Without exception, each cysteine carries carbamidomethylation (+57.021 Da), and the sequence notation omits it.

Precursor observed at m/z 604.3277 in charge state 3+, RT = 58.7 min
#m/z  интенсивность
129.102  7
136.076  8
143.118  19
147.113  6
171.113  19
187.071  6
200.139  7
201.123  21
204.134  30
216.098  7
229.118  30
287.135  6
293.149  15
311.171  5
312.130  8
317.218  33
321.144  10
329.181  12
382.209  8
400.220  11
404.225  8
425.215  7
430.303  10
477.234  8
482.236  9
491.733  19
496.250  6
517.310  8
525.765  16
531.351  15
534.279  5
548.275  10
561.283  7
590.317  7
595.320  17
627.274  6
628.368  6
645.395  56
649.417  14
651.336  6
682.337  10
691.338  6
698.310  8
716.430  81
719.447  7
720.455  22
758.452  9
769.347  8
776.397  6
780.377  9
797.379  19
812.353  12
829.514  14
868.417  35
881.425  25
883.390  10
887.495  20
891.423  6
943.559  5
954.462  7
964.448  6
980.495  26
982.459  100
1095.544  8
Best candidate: VASSHISDANLANTIIGK [very high]
Formula: C77H131N23O27 | Calculated monoisotopic mass: 1809.9585 Da | Backbone bonds with an ion: 13 of 17 | Stretches of unproven order: V1-A2, S3-H5, S7-D8
Assigned peaks: 147.113 [y1], 204.134 [y2], 317.218 [y3], 430.303 [y4], 531.351 [y5], 645.395 [y6], 716.430 [y7], 829.514 [y8], 943.559 [y9], 171.113 [b2], 482.236 [b5], 595.320 [b6], 797.379 [b8], 868.417 [b9], 982.459 [b10], 491.733 [b10++], 1095.544 [b11], 548.275 [b11++], 691.338 [b14++], 129.102 [y1-H2O], 628.368 [y6-NH3], 964.448 [b10-H2O], 682.337 [b14-H2O++], 143.118 [a2], 954.462 [a10], 187.071 [int DA], 201.123 [int IS], 216.098 [int NT], 287.135 [int ANT], 311.171 [int NTI-H2O], 312.130 [int SSH], 329.181 [int NTI], 400.220 [int LANT], 425.215 [int SSHI]

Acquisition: Sample organism: Homo sapiens. SILAC-labelled A549 cells stimulated with TNF-alpha; tryptic digests enriched for phosphopeptides (TiO2) or diGly peptides (anti-K-GG, SCX fractions); FLAG-TNF receptor complex pull-downs separated by SDS-PAGE with in-gel digestion; LC-MS/MS on Q Exactive. The sample: strain: A549; material: cells; treatment: TNF-alpha; extract: FLAG-TNF receptor complex pull-down, in-gel digestion; method: SILAC labelling; fraction: 7. Enzymatic digestion was performed using trypsin. Frag. method: HCD.